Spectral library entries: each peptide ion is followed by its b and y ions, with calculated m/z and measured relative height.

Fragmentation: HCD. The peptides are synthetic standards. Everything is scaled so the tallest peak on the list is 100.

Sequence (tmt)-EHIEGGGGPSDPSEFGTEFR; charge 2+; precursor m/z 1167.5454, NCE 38
175.119 [16] "y1+"
322.187 [29] "y2+"
359.213 [49] "b1+"
451.230 [2] "y3+"
496.272 [75] "b2+"
552.278 [2] "y4+"
609.356 [27] "b3+"
633.302 [5] "b11++"
738.398 [23] "b4+"
756.367 [16] "y6+"
795.420 [8] "b5+"
852.441 [7] "b6+"
885.410 [3] "y7+"
909.463 [6] "b7+"
966.484 [8] "b8+"
972.442 [1] "y8+"
1069.495 [100] "y9+"
1150.569 [3] "b10+"
1265.596 [18] "b11+"
1368.607 [2] "y12+"
1482.650 [2] "y14+"
1596.693 [2] "y16+"

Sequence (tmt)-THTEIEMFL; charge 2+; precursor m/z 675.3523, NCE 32
279.170 [14] "y2+"
349.687 [24] "b4++"
406.229 [19] "b5++"
410.211 [1] "y3+"
468.277 [4] "b2+"
470.750 [100] "b6++"
536.271 [18] "b7++"
569.324 [2] "b3+"
698.367 [12] "b4+"
811.451 [6] "b5+"
940.494 [19] "b6+"
1071.534 [9] "b7+"

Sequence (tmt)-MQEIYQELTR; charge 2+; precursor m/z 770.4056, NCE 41
175.119 [65] "y1+"
276.167 [12] "y2+"
361.211 [41] "b1+"
389.251 [25] "y3+"
405.211 [6] "y6++"
489.269 [33] "b2+"
518.293 [7] "y4+"
618.312 [100] "b3+"
646.352 [6] "y5+"
731.396 [70] "b4+"
809.415 [14] "y6+"
894.459 [28] "b5+"
922.499 [15] "y7+"
1022.518 [14] "b6+"
1051.542 [8] "y8+"
1151.560 [10] "b7+"
1179.600 [11] "y9+"
1365.692 [7] "b9+"

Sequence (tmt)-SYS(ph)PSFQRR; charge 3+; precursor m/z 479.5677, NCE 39
166.114 [4] "y2++"
175.119 [100] "y1+"
230.143 [9] "y3++"
303.677 [16] "y4++"
317.202 [59] "b1+"
331.220 [5] "y2+"
347.193 [11] "y5++"
395.720 [95] "y6++"
459.279 [9] "y3+"
480.266 [37] "b2+"
606.347 [6] "y4+"
693.379 [8] "y5+"

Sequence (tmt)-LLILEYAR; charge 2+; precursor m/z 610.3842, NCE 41
175.119 [100] "y1+"
246.156 [10] "y2+"
343.254 [69] "b1+"
409.219 [48] "y3+"
456.338 [81] "b2+"
538.262 [10] "y4+"
569.422 [86] "b3+"
651.346 [20] "y5+"
682.506 [52] "b4+"
764.430 [24] "y6+"
811.549 [76] "b5+"
877.514 [40] "y7+"
974.612 [10] "b6+"

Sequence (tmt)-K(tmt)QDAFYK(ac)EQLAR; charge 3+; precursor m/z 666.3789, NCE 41
175.119 [39] "y1+"
246.156 [7] "y2+"
294.218 [4] "b1++"
358.247 [5] "b2++"
359.240 [6] "y3+"
415.760 [100] "b3++"
451.279 [20] "b4++"
487.299 [19] "y4+"
524.813 [25] "b5++"
587.428 [4] "b1+"
606.345 [15] "b6++"
616.341 [10] "y5+"
691.398 [14] "b7++"
715.487 [1] "b2+"
755.919 [9] "b8++"
786.447 [10] "y6+"
819.948 [2] "b9++"
830.514 [9] "b3+"
901.551 [3] "b4+"
949.510 [10] "y7+"
1048.619 [4] "b5+"
1096.579 [6] "y8+"
1167.616 [18] "y9+"
1211.682 [2] "b6+"
1282.643 [4] "y10+"
1410.701 [4] "y11+"

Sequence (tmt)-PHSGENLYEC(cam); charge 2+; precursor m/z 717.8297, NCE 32
179.048 [34] "y1+"
308.091 [11] "y2+"
369.193 [4] "b5++"
426.214 [100] "b6++"
464.282 [7] "b2+"
471.154 [7] "y3+"
482.756 [87] "b7++"
551.314 [3] "b3+"
564.288 [10] "b8++"
608.335 [2] "b4+"
628.809 [10] "b9++"
737.378 [4] "b5+"
851.421 [13] "b6+"
964.505 [17] "b7+"
1127.568 [10] "b8+"
1256.611 [5] "b9+"

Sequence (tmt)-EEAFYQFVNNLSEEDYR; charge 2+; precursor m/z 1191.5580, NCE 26
175.119 [10] "y1+"
338.182 [100] "y2+"
359.213 [14] "b1+"
453.209 [8] "y3+"
488.255 [23] "b2+"
559.292 [23] "b3+"
582.252 [8] "y4+"
706.361 [32] "b4+"
711.294 [3] "y5+"
798.326 [12] "y6+"
869.424 [22] "b5+"
911.411 [5] "y7+"
912.415 [1] "y14++"
997.483 [28] "b6+"
1025.453 [7] "y8+"
1139.496 [19] "y9+"
1144.551 [21] "b7+"
1238.565 [14] "y10+"
1243.620 [18] "b8+"
1357.663 [7] "b9+"
1385.633 [18] "y11+"
1471.706 [7] "b10+"
1513.692 [12] "y12+"
1584.790 [7] "b11+"
1671.822 [2] "b12+"
1676.755 [14] "y13+"
1800.864 [2] "b13+"
1823.823 [9] "y14+"
1894.861 [7] "y15+"
1929.907 [2] "b14+"

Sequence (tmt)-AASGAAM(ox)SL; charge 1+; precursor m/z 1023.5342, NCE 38
219.134 [3] "y2+"
301.207 [62] "b1+"
366.169 [3] "y3+"
372.244 [59] "b2+"
459.276 [42] "b3+"
516.298 [66] "b4+"
587.335 [100] "b5+"
658.372 [81] "b6+"
805.408 [5] "b7+"
892.440 [2] "b8+"